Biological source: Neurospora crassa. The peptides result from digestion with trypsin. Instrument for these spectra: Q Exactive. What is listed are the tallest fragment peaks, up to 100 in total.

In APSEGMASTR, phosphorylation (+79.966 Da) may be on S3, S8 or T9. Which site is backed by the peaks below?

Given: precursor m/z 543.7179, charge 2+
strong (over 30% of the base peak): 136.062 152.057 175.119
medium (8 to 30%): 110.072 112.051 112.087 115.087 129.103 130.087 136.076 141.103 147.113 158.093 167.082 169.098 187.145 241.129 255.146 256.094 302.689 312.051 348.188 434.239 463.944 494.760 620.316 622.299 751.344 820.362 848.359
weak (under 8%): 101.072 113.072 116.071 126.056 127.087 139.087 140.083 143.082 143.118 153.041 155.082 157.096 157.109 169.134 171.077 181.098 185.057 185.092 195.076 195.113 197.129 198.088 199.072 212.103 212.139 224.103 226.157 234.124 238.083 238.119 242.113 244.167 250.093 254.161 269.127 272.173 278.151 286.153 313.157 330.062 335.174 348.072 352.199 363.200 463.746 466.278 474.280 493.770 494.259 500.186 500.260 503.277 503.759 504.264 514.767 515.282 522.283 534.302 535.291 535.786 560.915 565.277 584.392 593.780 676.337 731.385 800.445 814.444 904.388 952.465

The site that agrees with y4 at 434.239, y6 at 622.299 and y7 at 751.344 is S3 and not S8. The modification must be on S3, not on T9, to fit y4 at 434.239, y6 at 622.299 and y7 at 751.344. The modification is placed on S3, which gives APS[Phospho]EGMASTR.

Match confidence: confident, 99%
Matched peaks: 175.119 is y1; 622.299 is y6; 820.362 is y8-98; 112.087 is imm(R-17); 141.103 is a2; 434.239 is y4; 158.093 is y1-17; 169.098 is b2; 751.344 is y7; 157.109 is y1-18; 565.277 is y5; 238.119 is b3-98; 363.200 is y3